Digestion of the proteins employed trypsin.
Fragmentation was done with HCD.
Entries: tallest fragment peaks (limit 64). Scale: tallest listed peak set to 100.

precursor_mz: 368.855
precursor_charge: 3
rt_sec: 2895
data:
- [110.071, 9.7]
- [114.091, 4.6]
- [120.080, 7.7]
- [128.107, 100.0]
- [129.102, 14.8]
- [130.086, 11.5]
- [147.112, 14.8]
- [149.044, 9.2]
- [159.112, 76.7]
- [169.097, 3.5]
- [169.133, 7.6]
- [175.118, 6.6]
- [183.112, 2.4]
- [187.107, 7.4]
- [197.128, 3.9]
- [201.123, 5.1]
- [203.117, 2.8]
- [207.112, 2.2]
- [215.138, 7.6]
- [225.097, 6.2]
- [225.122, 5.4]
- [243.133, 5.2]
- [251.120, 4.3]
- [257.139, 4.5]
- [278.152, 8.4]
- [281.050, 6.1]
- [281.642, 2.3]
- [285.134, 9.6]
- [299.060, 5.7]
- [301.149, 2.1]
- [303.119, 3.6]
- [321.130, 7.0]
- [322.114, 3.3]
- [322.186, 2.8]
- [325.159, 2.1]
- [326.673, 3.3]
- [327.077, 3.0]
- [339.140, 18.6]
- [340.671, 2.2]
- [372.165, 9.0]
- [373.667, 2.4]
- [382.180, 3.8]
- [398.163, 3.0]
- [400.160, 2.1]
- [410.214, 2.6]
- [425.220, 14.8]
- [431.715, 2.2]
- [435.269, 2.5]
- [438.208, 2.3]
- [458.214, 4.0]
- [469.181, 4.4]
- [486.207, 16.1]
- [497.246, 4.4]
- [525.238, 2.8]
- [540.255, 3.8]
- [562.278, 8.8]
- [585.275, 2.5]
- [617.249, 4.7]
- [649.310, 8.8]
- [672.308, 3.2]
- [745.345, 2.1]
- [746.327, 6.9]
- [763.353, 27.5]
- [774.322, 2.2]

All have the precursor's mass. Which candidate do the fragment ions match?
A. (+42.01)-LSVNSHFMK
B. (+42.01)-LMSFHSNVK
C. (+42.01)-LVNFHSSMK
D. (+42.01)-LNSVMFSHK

A
b and y ions that find a matching peak: 12 for A, 2 for B, 2 for C and 3 for D.

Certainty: 99%
Labelled peaks:
128.107,a1
159.112,int. SV-CO
763.353,y6
339.140,int. NSH
486.207,int. NSHF
147.112,y1
425.220,y3
129.102,y1-H2O
130.086,y1-NH3
110.071,immonium H
285.134,int. HF
372.165,int. SHF
562.278,y4
649.310,y5
278.152,y2
120.080,immonium F
215.138,a2
187.107,int. SV
321.130,int. NSH-H2O
746.327,y6-NH3
225.097,int. SH
225.122,b2-H2O
243.133,b2
257.139,int. HF-CO
382.180,y6(2+)
169.097,int. SV-H2O
373.667,y6-NH3(2+)
281.642,y4(2+)
438.208,int. VNSH
431.715,y7(2+)
340.671,b6(2+)
745.345,y6-H2O
301.149,int. SVN
325.159,y5(2+)